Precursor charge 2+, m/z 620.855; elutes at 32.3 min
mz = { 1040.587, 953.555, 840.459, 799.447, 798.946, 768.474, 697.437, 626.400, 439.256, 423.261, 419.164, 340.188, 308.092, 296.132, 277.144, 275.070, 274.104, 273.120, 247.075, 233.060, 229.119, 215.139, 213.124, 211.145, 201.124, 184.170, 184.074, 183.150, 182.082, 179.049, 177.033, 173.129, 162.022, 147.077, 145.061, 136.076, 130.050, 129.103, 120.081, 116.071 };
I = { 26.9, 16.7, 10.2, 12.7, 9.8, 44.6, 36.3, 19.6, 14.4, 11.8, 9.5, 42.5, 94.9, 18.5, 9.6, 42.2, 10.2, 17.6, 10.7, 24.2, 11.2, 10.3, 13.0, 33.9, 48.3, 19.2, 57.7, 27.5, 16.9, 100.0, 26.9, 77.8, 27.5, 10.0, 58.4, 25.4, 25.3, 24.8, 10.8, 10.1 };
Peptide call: SLSGQAAARPLVA
Match probability: 0.90
Modified residues: none; Elemental formula: C53H93N17O17; Calculated monoisotopic mass: 1239.6935 Da; Share of listed intensity explained: 26%; Backbone bonds with an ion: 5 of 12; Protein match: Cytochrome b-c1 complex subunit Rieske, mitochondrial (Uqcrfs1, Q9CR68); Precursor neutral mass: 1239.695 Da; Residues whose order the peaks leave open: S1-L2, G4-Q5, A8-A13
Identified fragments: 173.129 is a2; 201.124 is b2; 768.474 is y8; 697.437 is y7; 1040.587 is y11; 626.400 is y6; 273.120 is internal-SGQ; 953.555 is y10

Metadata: The sample was taken from Mus musculus. No digest: the peptides were measured without adding a protease. Note that fragmentation was by HCD.